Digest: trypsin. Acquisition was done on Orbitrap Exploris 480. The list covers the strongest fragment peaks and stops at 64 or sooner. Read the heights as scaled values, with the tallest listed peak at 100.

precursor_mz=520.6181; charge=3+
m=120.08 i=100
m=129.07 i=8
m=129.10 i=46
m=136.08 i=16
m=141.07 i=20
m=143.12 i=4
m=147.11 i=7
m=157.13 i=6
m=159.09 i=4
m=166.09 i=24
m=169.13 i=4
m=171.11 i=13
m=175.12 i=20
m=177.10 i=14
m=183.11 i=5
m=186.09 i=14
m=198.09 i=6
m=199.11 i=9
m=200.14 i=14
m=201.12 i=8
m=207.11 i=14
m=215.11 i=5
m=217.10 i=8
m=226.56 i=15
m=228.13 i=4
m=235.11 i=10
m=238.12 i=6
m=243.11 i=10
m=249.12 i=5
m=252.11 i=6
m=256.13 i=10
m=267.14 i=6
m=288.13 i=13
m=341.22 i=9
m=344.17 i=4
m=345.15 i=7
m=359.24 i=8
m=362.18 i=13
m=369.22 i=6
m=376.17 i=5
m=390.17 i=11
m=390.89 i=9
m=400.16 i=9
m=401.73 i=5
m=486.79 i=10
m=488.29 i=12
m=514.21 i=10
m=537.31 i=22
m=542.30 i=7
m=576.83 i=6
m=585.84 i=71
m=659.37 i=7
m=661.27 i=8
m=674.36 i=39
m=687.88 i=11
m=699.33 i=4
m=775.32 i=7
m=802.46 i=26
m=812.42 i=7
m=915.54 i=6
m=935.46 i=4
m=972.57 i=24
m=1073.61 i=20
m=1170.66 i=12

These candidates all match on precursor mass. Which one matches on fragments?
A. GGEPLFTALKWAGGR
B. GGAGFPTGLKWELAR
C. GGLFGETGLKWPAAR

B fits best. b and y ions that find a matching peak: 2 for A, 17 for B and 2 for C.

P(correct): 99%
Annotated peaks:
y1	175.12
y3	359.24
y4	488.29
y5	674.36
y6	802.46
y6++	401.73
y7	915.54
y8	972.57
y8++	486.79
y9	1073.61
y9++	537.31
y10	1170.66
y10++	585.84
y11++	659.37
y12++	687.88
b3	186.09
b4	243.11
y10-H2O++	576.83
a4	215.11
internal-GA	129.07
internal-GL-CO	143.12
internal-GL	171.11
internal-PT	199.11
internal-PTG-H2O	238.12
internal-PTG	256.13
internal-PTGL	369.22
imm F	120.08
imm W	159.09